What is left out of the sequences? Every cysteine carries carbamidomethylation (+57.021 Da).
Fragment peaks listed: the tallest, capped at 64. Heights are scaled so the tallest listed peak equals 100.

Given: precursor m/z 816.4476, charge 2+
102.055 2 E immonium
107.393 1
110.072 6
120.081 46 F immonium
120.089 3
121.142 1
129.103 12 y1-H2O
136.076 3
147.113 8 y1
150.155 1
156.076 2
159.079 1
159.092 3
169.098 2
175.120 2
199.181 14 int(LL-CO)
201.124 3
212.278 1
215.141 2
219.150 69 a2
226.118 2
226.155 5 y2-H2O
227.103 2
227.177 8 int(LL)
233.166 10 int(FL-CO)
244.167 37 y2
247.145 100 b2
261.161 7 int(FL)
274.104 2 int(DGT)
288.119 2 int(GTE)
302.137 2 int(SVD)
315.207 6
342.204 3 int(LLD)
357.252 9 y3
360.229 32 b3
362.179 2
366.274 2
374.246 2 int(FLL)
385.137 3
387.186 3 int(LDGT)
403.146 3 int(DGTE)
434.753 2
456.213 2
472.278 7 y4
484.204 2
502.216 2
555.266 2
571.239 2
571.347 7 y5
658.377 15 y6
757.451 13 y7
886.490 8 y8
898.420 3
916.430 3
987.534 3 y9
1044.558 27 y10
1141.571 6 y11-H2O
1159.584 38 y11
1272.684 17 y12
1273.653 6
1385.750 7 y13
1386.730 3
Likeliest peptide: VFLLDGTEVSVDLPK (prob. 99%)
Formula: C75H122N16O24; Calculated mass: 1630.8818 Da; Precursor error: -0.7 ppm; Intensity explained: 87%; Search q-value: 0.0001; Protein: Band 4.1-like protein 4B (EPB41L4B, Q9H329); Order not fixed by the main ion series: V1-F2

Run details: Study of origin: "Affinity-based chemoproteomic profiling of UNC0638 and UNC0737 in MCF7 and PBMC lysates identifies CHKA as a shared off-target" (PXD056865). The origin of the sample is Homo sapiens. Experimental condition: strain: MCF7; material: whole cell lysate; extract: affinity pull-down on immobilised UNC0965 (biotinylated UNC0638). Peptides were produced with trypsin as the protease. MS/MS acquired on Q Exactive. Peaks come from MaxQuant's processed lists, in which most multiply charged fragments are given as 1+.